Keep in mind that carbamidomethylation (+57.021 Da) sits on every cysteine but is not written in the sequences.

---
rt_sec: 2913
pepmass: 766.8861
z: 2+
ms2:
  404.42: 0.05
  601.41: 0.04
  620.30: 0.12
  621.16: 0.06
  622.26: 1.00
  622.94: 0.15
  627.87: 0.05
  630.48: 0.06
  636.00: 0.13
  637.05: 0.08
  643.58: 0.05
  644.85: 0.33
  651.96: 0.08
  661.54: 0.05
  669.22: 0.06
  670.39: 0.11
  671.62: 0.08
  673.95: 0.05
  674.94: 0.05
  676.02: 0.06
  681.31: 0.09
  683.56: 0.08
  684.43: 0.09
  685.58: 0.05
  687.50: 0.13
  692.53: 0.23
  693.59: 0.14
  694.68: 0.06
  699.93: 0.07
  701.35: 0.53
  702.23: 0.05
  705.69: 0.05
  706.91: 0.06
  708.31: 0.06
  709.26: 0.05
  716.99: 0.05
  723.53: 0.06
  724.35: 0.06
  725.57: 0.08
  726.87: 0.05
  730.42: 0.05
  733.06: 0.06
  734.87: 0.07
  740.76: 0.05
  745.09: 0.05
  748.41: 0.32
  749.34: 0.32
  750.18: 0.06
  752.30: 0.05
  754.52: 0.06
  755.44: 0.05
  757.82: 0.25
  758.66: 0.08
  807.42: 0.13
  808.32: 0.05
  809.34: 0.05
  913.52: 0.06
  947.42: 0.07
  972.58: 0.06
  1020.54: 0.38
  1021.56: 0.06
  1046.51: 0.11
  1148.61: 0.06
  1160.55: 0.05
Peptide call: TQM(ox)DKPTEVNQIL (99%)
Mods: oxidation on M3
Elemental formula: C64H109N17O24S
Calculated monoisotopic mass: 1531.7552 Da
Mass error: +1.6 ppm
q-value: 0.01
Protein match: Bifunctional epoxide hydrolase 2 (EPHX2, P34913)
Precursor neutral mass: 1531.758 Da
Order not shown by the fragments: T1-K5, P6-E8
Annotation:
* 620.30 = b5+
* 621.16 = b5+ iso1
* 644.85 = b11++
* 701.35 = b12++
* 757.82 = parent-H2O++
* 913.52 = y8+
* 947.42 = b8+
* 1046.51 = b9+
* 1160.55 = b10+

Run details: Source organism: Homo sapiens. The sample: method: Orbitrap Fusion Lumos, chymotrypsin digest, CID. The proteins underwent chymotrypsin digestion. The technique used to fragment the peptides was CID. MS2 resolution: low (0.5 m/z tolerance).